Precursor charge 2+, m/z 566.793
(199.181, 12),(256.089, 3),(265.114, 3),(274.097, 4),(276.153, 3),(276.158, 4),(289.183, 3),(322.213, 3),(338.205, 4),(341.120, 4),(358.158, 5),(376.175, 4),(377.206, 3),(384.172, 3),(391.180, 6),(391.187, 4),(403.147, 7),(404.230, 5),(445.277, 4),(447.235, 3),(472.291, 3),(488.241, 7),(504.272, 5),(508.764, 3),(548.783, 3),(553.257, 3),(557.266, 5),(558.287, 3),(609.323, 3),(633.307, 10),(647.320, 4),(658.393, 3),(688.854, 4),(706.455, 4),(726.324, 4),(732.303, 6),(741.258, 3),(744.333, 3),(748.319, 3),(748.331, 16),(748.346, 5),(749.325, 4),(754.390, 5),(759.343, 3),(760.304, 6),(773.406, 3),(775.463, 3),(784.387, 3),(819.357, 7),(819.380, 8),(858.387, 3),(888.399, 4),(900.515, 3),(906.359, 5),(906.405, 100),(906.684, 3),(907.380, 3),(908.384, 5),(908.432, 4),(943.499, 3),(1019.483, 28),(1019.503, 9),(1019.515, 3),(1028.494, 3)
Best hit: ILSADEIDEK (99%)
Molecular formula: C48H81N11O20 | Backbone bonds with an ion: 8 of 9 | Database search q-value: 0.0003 | Protein's organism: Candidatus Lokiarchaeum
What each peak is:
m/z 199.181: a2
m/z 276.153: y2
m/z 358.158: internal-DEI
m/z 391.180: y3
m/z 403.147: internal-SADE
m/z 504.272: y4
m/z 558.287: precursor-17^2
m/z 633.307: y5
m/z 748.331: y6
m/z 819.380: y7
m/z 888.399: y8-18
m/z 906.405: y8
m/z 1019.483: y9

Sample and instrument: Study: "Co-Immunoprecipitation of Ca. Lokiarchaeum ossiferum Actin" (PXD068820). The analysed material came from Candidatus Lokiarchaeum ossiferum. Recorded for this sample: material: formaldehyde-crosslinked cell lysate; treatment: anti-Lokiactin antibody pull-down; extract: immunoprecipitation, on-bead digest. Enzymatic digestion was performed using trypsin. Measurements were performed with timsTOF HT as the instrument.